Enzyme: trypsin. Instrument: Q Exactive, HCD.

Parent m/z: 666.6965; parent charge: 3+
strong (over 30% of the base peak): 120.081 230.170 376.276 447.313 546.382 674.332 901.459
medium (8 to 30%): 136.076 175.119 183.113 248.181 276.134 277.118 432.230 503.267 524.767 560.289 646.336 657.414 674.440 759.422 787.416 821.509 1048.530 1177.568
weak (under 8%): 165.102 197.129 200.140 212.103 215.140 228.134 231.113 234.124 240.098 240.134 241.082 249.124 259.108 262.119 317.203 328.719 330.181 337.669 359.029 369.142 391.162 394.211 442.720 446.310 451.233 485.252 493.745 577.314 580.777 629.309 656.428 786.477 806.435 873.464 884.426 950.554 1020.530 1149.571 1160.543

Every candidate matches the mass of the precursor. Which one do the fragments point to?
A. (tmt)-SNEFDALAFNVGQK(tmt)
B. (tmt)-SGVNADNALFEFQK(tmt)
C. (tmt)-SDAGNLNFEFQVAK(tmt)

Option: C; peptide: (tmt)-SDAGNLNFEFQVAK(tmt). Totals of matched b and y ions: 3 for A, 2 for B and 15 for C.

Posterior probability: 99%
Interpreted peaks: 376.276 is y1; 447.313 is y2; 546.382 is y3; 674.440 is y4; 821.509 is y5; 950.554 is y6; 317.203 is b1; 432.230 is b2; 503.267 is b3; 560.289 is b4; 674.332 is b5; 787.416 is b6; 901.459 is b7; 1048.530 is b8; 1177.568 is b9; 656.428 is y4-H2O; 657.414 is y4-NH3; 485.252 is b3-H2O; 884.426 is b7-NH3; 1160.543 is b9-NH3; 646.336 is a5; 759.422 is a6; 873.464 is a7; 1020.530 is a8; 1149.571 is a9; 200.140 is internal NL-CO; 228.134 is internal NL; 234.124 is internal NF-CO; 249.124 is internal FE-CO; 259.108 is internal FE-H2O; 262.119 is internal NF; 276.134 is internal FQ; 277.118 is internal FE; 391.162 is internal NFE; 120.081 is imm. F; 230.170 is tag ion